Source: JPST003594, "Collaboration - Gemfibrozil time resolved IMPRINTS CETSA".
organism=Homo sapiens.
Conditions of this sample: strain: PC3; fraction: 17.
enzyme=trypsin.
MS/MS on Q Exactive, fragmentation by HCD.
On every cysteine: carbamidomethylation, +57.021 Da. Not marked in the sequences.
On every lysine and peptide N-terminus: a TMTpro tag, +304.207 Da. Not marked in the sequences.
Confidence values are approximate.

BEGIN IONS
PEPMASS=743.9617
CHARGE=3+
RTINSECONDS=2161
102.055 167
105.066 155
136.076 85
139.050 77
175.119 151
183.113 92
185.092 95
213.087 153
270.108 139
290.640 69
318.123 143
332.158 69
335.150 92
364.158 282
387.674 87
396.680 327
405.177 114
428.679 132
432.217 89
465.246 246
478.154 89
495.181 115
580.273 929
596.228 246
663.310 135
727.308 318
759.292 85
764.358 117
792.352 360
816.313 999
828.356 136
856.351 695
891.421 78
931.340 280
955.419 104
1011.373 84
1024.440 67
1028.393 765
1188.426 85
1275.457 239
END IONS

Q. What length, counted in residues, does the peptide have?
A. A total of 15 residues.

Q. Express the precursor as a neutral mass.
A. 2228.863 Da; that is (m/z − 1.00728) times 3.

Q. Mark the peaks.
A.
175.119 y1 +R
335.150 y2 +C
495.181 y3 +C
596.228 y4 +T
759.292 y5 +Y
816.313 y6 +G
931.340 y7 +D
1028.393 y8 +P
1188.426 y9 +C
1275.457 y10 +S
465.246 b1 +C
580.273 b2 +D
727.308 b3 +M(+15.99)
856.351 b4 +E
955.419 b5 +V
318.123 y2-NH3
478.154 y3-NH3
1011.373 y8-NH3
663.310 b3-CH4SO
792.352 b4-CH4SO
891.421 b5-CH4SO
1024.440 b6-H2O
828.356 a4
185.092 int(PD-CO)
213.087 int(PD)
270.108 int(PDG)
102.055 E immonium
136.076 Y immonium

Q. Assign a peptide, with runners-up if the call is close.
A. CDM(+15.99)EVSCPDGYTCCR 99%

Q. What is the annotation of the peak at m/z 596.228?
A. The peak at m/z 596.228 belongs to y4, i.e. the last 4 residues (TCCR), charge 1+.